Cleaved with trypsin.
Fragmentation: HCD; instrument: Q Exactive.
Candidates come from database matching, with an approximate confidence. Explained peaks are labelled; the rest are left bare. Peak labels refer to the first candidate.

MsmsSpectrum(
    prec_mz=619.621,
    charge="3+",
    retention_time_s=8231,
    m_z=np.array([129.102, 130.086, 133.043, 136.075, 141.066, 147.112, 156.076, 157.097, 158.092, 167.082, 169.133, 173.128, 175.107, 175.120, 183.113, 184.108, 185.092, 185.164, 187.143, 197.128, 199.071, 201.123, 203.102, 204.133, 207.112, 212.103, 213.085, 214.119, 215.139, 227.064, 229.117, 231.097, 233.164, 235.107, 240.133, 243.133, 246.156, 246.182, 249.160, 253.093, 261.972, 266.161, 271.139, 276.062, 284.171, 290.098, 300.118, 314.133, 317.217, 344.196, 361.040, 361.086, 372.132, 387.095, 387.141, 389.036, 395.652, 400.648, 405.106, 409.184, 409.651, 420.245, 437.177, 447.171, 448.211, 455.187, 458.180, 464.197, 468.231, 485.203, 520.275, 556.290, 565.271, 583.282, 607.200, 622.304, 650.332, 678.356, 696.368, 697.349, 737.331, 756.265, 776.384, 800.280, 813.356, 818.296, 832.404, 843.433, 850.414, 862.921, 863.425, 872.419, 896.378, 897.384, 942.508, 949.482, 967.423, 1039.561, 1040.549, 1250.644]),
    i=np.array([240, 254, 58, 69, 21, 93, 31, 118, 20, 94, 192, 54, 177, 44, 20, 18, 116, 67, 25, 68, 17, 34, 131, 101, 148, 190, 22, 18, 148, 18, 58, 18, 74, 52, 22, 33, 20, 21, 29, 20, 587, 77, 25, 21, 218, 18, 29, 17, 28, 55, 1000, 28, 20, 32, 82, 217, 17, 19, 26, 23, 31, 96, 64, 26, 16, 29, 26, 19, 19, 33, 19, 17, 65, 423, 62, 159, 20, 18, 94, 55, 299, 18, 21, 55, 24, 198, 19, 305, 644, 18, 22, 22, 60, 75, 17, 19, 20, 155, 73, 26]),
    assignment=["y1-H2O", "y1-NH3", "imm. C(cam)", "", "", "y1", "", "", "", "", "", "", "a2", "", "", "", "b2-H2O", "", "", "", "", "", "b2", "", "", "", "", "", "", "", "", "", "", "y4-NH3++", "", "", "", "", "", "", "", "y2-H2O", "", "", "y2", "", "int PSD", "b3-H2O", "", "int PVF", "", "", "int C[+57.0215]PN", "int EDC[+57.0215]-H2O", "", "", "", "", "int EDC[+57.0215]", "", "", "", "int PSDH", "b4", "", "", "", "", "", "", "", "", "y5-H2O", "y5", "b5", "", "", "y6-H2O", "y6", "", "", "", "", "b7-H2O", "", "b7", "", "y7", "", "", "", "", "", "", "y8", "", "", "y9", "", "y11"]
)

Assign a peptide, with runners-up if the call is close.
#1 TTEDC[+57.0215]PNPVFLPSDHK: 0.99

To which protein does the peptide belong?
Lipoxygenase domain-containing protein (TRIADDRAFT_50085, B3RT70, Trichoplax adhaerens), residues 309 to 324.